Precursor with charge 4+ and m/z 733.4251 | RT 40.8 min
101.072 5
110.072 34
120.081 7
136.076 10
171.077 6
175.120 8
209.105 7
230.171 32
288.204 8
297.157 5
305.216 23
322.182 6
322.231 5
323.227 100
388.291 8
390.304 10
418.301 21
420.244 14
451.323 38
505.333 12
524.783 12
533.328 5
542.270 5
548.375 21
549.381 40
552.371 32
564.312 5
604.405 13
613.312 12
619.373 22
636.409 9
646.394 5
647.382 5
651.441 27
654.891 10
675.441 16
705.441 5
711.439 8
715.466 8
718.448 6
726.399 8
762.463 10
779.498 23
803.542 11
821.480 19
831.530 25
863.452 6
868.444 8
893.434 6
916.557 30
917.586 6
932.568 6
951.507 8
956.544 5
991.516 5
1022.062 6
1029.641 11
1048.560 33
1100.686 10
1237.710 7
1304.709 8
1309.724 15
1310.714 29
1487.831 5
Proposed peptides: {"[+304.2071]-ISVAGVTSGNVGYLAHAIHQVTK[+304.2071]": "99%"}
Modified residues: a TMTpro tag on the N-terminus and a TMTpro tag on K23 | Cleavages seen: 18 of 22 | From protein: Aspartate aminotransferase, mitochondrial (Got2, P05202) | Protein positions: 408-430 | Protein's organism: Mus musculus | Order taken from the database: G5-V6, G9-V11, G12-Y13
Peak annotations:
451.323	y1
110.072	immonium H
552.371	y2
916.557	y5
651.441	y3
831.530	b6
779.498	y4
305.216	tag ion
619.373	y8²⁺
418.301	b1
821.480	y12²⁺
675.441	b4
604.405	b3
505.333	b2
1029.641	y6
762.463	y4-NH3
136.076	immonium Y
390.304	a1
1100.686	y7
654.891	y9²⁺
711.439	y10²⁺
209.105	AH internal
932.568	b7
101.072	immonium Q
956.544	y15²⁺

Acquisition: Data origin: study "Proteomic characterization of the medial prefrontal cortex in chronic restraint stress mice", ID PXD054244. The biological material was derived from Mus musculus. Experimental condition: material: medial prefrontal cortex. Protease used: trypsin. The instrument in this experiment was Orbitrap Fusion Lumos.